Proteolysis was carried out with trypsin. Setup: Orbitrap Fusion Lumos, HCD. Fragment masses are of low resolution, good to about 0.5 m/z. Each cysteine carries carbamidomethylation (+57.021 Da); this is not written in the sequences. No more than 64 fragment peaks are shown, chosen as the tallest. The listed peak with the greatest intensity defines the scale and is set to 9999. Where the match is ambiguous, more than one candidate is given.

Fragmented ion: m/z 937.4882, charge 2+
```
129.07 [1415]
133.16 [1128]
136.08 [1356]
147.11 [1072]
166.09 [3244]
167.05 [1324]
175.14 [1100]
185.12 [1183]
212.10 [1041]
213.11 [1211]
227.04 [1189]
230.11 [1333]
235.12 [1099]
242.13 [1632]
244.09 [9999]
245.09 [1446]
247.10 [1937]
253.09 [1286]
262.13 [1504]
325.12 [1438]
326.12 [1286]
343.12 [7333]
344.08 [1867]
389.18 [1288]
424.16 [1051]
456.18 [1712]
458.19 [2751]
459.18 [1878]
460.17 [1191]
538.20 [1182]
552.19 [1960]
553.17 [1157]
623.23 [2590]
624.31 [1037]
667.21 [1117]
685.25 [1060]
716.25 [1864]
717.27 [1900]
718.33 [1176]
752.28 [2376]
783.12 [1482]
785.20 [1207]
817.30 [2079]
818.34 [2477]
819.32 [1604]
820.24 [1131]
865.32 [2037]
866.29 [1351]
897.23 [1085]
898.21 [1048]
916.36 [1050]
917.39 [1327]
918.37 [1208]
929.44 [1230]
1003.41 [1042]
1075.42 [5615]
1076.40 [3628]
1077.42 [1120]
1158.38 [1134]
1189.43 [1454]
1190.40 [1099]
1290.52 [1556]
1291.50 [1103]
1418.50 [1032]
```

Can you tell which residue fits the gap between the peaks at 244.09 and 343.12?
The two peaks differ by 99.03; this matches valine (V), residue mass 99.07.

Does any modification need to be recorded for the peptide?
No.

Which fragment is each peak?
147.11  y1
389.18  y4
552.19  y5
623.23  y6
752.28  y7
865.32  y8
1075.42  y10
538.20  y10(2+)
1189.43  y11
1290.52  y12
1418.50  y13
244.09  b2
343.12  b3
456.18  b4
685.25  b6
129.07  y1-H2O
227.04  b2-NH3
325.12  b3-H2O
667.21  b6-H2O
136.08  immonium Y
624.31  y6+i
866.29  y8+i
1076.40  y10+i
1190.40  y11+i
1291.50  y12+i

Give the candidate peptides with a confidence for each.
DQVIQTNPILEAYGNAK (prob. 99%)

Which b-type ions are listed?
b2, b3, b4 and b6.

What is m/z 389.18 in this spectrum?
What appears at m/z 389.18 is y4, namely the last 4 residues (GNAK), charge 1+.

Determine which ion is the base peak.
The ion b2 gives the peak at m/z 244.09; it corresponds to the first 2 residues (DQ), charge 1+.